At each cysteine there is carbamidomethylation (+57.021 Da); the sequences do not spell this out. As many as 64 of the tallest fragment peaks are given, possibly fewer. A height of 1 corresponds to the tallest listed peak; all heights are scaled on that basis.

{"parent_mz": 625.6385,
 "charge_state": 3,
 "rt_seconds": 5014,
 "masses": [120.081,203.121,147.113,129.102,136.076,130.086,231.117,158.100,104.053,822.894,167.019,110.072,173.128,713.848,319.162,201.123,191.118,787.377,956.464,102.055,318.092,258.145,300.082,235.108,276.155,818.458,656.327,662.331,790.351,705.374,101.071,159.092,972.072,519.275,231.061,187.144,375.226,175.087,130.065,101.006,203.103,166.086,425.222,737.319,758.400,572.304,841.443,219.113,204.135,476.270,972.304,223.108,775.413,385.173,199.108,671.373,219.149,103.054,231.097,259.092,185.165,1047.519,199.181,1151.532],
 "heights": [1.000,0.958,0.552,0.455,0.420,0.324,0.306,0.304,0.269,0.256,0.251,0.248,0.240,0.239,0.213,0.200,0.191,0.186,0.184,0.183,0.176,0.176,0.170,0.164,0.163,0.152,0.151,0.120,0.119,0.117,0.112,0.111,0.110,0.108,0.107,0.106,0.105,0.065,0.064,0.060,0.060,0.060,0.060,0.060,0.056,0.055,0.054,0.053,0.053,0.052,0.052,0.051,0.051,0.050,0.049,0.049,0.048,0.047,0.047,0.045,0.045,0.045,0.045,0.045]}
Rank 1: MVAFN[Deamidated]NQIDHEVTVEK
Posterior probability: 0.80
Close rivals: MVAFNN[Deamidated]QIDHEVTVEK (confidence 0.10)
Localization is not certain.
Protein: Midasin (MDN1, Q9NU22)
Location: 1920-1935
Precursor neutral mass: 1873.894 Da
Fragment ions, taking the likeliest candidate:
mz,ion
147.113,y1
276.155,y2
375.226,y3
476.270,y4
841.443,y7
956.464,y8
656.327,y11^2
713.848,y12^2
787.377,y13^2
822.894,y14^2
231.117,b2
129.102,y1-H2O
130.086,y1-NH3
258.145,y2-H2O
203.121,a2
173.128,VT-CO internal
191.118,AF-CO internal
201.123,VT internal
219.113,AF internal
101.071,imm. Q
102.055,imm. E
104.053,imm. M
110.072,imm. H
120.081,imm. F

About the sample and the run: Derived from Homo sapiens. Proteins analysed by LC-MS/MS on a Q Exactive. Experimental condition: method: Q Exactive, LC-MS/MS. Digestion: trypsin. Fragmentation used: HCD.